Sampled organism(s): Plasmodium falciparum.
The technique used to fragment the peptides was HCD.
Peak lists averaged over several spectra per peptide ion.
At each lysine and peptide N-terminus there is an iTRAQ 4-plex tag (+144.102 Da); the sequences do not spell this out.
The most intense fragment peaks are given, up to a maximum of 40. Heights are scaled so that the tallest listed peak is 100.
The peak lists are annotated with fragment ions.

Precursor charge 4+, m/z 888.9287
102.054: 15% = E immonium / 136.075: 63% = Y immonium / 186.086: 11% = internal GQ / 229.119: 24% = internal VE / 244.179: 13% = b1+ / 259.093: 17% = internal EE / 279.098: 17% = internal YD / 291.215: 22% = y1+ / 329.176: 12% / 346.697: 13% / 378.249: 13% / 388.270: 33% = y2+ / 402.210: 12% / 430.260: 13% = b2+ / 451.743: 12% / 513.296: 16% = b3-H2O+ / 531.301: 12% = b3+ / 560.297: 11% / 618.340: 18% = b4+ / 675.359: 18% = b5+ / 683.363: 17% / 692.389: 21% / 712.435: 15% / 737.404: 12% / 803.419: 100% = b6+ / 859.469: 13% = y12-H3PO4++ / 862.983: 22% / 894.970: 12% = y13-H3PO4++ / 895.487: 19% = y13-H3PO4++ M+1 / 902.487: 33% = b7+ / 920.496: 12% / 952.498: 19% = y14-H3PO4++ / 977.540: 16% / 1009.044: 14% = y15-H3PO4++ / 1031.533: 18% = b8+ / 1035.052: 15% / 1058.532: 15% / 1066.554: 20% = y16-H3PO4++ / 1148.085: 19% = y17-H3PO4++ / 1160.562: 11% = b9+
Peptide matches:
- VWTSGQVEEYDLDADDINS(+79.97)RVEM(+15.99)KPK (99%)
PTMs: phosphorylation on S19 and oxidation on M23
Theoretical neutral mass: 3551.6857 Da
Share of listed intensity explained: 72%
Bond coverage: 11 of 25
Stretches of unproven order: Y10-K24